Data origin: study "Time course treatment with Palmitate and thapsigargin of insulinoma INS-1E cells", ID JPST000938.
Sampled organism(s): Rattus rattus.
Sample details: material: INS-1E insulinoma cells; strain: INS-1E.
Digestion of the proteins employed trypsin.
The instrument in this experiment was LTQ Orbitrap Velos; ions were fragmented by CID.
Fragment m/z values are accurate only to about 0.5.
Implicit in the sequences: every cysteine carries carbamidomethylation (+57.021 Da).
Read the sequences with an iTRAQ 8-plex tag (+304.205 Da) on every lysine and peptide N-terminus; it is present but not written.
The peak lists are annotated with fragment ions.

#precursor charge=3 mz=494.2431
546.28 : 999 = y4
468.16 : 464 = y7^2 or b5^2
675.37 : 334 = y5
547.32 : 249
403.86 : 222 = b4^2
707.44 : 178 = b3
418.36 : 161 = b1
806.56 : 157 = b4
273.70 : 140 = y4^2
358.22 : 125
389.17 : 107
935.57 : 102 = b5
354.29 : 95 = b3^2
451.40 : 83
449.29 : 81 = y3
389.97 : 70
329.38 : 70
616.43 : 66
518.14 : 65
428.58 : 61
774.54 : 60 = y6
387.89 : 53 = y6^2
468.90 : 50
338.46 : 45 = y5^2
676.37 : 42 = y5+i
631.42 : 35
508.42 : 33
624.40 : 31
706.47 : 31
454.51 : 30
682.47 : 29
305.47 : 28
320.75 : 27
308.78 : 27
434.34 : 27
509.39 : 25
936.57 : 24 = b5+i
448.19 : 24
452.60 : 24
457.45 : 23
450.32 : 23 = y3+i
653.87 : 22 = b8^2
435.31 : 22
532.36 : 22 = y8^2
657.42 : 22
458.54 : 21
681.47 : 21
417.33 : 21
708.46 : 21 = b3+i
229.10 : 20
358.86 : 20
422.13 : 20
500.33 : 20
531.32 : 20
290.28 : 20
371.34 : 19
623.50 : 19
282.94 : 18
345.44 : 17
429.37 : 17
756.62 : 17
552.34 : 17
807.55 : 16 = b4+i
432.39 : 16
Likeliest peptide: LECVEPNCR (very high)
Monoisotopic mass: 1479.7117 Da
Backbone bonds with an ion: 6 of 8
Precursor neutral mass: 1479.707 Da
Order not fixed by the main ion series: E2-C3, N7-C8